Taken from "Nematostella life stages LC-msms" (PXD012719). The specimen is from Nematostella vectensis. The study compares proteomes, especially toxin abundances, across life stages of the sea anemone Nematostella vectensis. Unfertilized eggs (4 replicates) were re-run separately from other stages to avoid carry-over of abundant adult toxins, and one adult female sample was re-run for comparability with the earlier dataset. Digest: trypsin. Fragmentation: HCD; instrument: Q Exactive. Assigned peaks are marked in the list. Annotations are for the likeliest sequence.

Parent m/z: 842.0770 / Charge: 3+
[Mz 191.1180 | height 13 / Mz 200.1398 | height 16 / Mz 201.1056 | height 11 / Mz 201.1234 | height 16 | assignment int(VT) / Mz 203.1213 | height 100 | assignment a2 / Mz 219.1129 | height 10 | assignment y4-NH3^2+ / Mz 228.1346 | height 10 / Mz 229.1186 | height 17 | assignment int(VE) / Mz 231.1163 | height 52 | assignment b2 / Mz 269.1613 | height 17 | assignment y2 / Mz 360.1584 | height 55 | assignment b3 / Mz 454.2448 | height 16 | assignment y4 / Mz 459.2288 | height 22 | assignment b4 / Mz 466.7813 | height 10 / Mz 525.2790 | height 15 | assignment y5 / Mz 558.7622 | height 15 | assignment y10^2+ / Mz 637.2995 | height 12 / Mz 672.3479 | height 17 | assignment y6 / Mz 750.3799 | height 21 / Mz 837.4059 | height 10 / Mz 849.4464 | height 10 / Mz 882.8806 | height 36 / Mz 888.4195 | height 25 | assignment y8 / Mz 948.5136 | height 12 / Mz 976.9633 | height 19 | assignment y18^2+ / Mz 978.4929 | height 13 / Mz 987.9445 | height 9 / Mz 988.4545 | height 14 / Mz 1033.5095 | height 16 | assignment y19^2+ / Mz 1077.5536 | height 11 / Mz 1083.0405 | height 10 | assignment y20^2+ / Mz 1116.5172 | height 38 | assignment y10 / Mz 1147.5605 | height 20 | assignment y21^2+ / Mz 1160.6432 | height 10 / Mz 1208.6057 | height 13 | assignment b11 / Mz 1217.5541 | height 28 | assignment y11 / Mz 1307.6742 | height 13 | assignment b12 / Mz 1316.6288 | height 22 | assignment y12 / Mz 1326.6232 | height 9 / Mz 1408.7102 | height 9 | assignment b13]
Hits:
1) MVEVLAEEAHVVTPMSEFAGQIH (99%)
Modifications: none | Molecular formula: C111H174N28O35S2 | Theoretical neutral mass: 2523.2138 Da | Bonds covered: 12 of 22 | From protein: Vitellogenin (NEMVEDRAFT_v1g205229, A7S177) | Specificity: one end was not made by the enzyme | Order not shown by the fragments: M1-V2, A6-V11, P14-M15, S16-E17, G20-Q21, I22-H23